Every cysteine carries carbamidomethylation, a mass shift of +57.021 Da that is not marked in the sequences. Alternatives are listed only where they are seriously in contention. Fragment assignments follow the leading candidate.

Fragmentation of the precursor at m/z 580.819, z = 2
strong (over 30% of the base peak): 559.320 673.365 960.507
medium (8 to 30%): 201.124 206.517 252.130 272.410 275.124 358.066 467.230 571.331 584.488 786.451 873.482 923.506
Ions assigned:
559.320 y_4
673.365 y_5 +N
786.451 y_6 +L
873.482 y_7 +S
960.507 y_8 +S
201.124 b_2 +LS
Sequences that fit:
* LSSSLNPSK[Lactyl]R, highly likely
Explained intensity: 65%
Bonds covered: 5 of 9
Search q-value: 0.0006
Source protein: Serine/threonine-protein kinase ATR (ATR, Q13535)
Organism: Homo sapiens
Neutral mass: 1159.623 Da
Order taken from the database: L1-S2, P7-R10

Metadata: Sample organism: Homo sapiens. The digestion used trypsin. Peptides were fragmented with HCD and the spectra were recorded on Q Exactive HF.